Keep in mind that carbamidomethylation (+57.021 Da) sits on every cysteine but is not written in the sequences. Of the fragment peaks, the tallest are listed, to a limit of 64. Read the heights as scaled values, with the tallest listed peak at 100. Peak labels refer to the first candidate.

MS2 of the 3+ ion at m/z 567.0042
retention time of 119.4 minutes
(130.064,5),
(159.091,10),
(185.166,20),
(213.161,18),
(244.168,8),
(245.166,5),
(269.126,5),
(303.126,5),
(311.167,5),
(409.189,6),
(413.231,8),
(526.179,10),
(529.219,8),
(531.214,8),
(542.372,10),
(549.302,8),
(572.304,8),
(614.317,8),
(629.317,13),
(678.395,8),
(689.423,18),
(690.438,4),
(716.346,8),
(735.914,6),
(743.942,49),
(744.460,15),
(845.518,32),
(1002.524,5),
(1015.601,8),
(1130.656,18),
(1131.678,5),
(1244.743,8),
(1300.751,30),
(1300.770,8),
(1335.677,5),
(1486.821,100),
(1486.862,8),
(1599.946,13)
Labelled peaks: 244.168 is y2 +PK, 542.372 is y5 +GIK, 689.423 is y6 +F, 845.518 is y8 +GV, 1130.656 is y11 +DGL, 1300.770 is y13 +GL, 1486.862 is y14 +W, 743.942 is y14^2, 1599.946 is y15 +I, 213.161 is b2 +VI, 185.166 is a2, 159.091 is imm W
Suggested sequence: VIWGLDGLGVFGIKPK 99%
Molecular formula: C83H131N19O19
Theoretical neutral mass: 1697.9869 Da
Precursor error: +2.3 ppm
Intensity explained: 41%
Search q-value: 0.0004
From protein: 3'(2'),5'-bisphosphate nucleotidase 1 (D915_003856, A0A4E0S1Z2)
Residues: 170-185
Protein's organism: Fasciola hepatica
Observed mass: 1697.991 Da
Order taken from the database: G4-L5, D6-L8, G9-V10, G12-K14, P15-K16

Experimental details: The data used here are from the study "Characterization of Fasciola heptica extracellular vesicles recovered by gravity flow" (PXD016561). Taxonomy: Fasciola hepatica. The digestion used trypsin.